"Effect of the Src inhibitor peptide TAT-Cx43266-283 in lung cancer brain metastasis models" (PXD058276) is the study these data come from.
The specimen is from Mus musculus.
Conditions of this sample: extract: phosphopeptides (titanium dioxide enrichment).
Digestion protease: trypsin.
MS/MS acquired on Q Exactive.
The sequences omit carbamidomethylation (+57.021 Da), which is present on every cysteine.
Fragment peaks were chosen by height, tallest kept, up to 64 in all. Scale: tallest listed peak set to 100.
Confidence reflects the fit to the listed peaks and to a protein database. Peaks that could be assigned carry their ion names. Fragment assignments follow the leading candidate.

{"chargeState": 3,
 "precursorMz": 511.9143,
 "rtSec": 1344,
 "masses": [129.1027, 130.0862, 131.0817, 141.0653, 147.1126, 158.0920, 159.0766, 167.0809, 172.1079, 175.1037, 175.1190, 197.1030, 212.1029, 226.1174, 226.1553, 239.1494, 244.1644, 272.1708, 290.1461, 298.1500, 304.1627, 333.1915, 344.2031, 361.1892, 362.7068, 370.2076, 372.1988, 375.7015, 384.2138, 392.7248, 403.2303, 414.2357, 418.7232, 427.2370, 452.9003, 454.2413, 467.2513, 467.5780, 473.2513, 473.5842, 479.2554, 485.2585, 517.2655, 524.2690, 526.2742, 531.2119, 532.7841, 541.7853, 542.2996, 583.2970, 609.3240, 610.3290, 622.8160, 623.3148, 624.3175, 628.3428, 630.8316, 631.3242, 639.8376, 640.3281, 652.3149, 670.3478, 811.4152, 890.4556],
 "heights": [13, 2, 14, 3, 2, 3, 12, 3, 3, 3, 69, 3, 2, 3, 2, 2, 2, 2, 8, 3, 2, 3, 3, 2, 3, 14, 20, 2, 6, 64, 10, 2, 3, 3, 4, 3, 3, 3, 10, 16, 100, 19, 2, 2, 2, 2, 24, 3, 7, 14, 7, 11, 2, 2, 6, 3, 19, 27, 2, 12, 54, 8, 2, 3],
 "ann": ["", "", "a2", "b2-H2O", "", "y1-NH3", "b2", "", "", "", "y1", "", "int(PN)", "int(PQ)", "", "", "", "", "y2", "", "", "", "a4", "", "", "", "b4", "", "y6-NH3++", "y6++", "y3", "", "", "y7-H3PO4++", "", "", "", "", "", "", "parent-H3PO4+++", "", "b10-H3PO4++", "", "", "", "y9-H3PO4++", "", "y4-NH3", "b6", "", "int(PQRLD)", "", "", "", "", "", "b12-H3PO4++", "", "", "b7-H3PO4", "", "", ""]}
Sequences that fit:
  GTGRPNS(+79.97)PQRLDR, probability 99%
PTMs: phosphorylation on S7; Calculated mass: 1532.7209 Da; Matched intensity: 69%; Bonds covered: 7 of 12; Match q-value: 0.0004; Protein match: CD2 antigen cytoplasmic tail-binding protein 2 (Cd2bp2, Q9CWK3); Location: 190-202; Organism: Mus musculus; Precursor neutral mass: 1532.721 Da; Order not shown by the fragments: G1-T2, G3-R4, P5-N6, P8-R10